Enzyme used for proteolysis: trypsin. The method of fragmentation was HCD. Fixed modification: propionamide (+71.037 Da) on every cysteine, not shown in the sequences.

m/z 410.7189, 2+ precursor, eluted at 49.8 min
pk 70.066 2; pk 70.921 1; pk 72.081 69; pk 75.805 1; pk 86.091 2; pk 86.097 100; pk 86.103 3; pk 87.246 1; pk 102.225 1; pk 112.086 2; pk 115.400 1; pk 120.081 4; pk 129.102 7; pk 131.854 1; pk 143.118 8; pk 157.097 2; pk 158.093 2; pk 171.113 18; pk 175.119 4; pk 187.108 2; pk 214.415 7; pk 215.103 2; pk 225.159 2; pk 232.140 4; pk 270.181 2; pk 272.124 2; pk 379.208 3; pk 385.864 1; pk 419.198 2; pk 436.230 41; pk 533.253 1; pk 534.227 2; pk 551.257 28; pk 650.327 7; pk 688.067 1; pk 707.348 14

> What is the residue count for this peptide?
It contains 8 residues.

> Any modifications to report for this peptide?
Yes. To be listed: deamidation on N4.

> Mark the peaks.
mz,ion
175.119,y1 +R
232.140,y2 +G
379.208,y3 +F
436.230,y4 +G
551.257,y5 +N(deam)
650.327,y6 +V
707.348,y7 +G
171.113,b2 +LG
270.181,b3 +V
158.093,y1-NH3
534.227,y5-NH3
143.118,a2
129.102,internal GV-CO
157.097,internal GV
187.108,internal VN(deam)-CO
215.103,internal VN(deam)
272.124,internal GVN(deam)
72.081,imm. V
86.097,imm. L/I
112.086,imm. R-NH3
120.081,imm. F

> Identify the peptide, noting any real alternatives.
LGVN(deam)GFGR (99%)

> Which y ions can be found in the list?
y1, y2, y3, y4, y5, y6 and y7.